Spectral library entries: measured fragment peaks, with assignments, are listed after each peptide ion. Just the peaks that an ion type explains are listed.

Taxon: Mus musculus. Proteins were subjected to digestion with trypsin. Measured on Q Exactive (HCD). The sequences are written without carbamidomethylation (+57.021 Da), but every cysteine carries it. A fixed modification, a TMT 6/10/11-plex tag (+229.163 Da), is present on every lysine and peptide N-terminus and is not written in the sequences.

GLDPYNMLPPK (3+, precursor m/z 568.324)
104.053	277	Imm-M
136.076	426	Imm-Y
230.170	234	intact tag
237.168	114	y2++
246.090	21	NM internal
278.113	30	YN internal
285.694	249	y3++
287.191	39	b1+
359.249	22	y1-NH3+
372.280	57	a2+
375.166	120	PYN internal
376.275	762	y1+
400.275	86	b2+
473.328	646	y2+
515.302	999	b3+
552.370	40	y3-H2O+
570.380	629	y3+
612.354	319	b4+
683.466	26	y4+
747.422	74	a5+
775.417	243	b5+
861.466	93	a6+
889.460	526	b6+
992.506	51	a7+
1020.501	91	b7+
P(correct): 99%

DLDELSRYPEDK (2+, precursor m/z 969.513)
230.170	920	intact tag
345.197	315	b1+
376.275	999	y1+
491.302	155	y2+
573.307	414	b3+
618.842	130	y8++
674.356	96	y9-H2O++
683.363	449	y9++
702.350	202	b4+
717.397	400	y4+
781.879	436	b11++
797.418	563	y11++
815.433	106	b5+
880.460	209	y5+
960.508	232	parent-H2O++
1041.542	84	b7-NH3+
1058.567	125	b7+
1365.722	131	y9+
1562.752	513	b11+
1593.838	107	y11+
P(correct): 99%

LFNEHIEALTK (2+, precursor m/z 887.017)
110.071	155	Imm-H
120.081	49	Imm-F
230.170	999	intact tag
315.259	161	a1+
343.254	296	b1+
376.275	296	y1+
435.737	59	b5++
477.323	244	y2+
490.322	148	b2+
590.407	142	y3+
604.365	187	b3+
661.444	216	y4+
705.412	147	a4+
733.407	352	b4+
790.486	279	y5+
842.471	149	a5+
870.466	374	b5+
903.569	187	y6+
983.550	158	b6+
1040.629	140	y7+
1112.592	184	b7+
1169.676	49	y8+
1183.631	133	b8+
1283.714	47	y9+
1296.716	71	b9+
1430.781	65	y10+
P(correct): 99%